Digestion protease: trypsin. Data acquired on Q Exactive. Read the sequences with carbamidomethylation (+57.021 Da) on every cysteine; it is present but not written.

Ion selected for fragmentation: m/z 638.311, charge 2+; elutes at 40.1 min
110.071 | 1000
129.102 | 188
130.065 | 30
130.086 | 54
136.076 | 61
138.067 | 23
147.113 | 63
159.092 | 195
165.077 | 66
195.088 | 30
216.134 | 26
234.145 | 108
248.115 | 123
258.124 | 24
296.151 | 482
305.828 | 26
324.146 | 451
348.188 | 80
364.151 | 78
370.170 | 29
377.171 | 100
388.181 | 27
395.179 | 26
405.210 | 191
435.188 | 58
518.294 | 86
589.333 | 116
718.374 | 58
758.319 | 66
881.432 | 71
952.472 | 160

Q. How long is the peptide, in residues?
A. Residue count: 11.

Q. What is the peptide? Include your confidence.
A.
1. HWAYEALGNSK (confidence 0.99)

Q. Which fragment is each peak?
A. 147.11 y(1) +K, 234.15 y(2) +S, 348.19 y(3) +N, 405.21 y(4) +G, 518.29 y(5) +L, 589.33 y(6) +A, 718.37 y(7) +E, 881.43 y(8) +Y, 952.47 y(9) +A, 324.15 b(2) +HW, 395.18 b(3) +A, 758.32 b(6) +YEA, 129.10 y(1)-H2O, 130.09 y(1)-NH3, 216.13 y(2)-H2O, 388.18 y(4)-NH3, 377.17 b(3)-H2O, 296.15 a(2), 258.12 internal-WA, 364.15 internal-AYE, 435.19 internal-AYEA, 110.07 H immonium, 136.08 Y immonium, 159.09 W immonium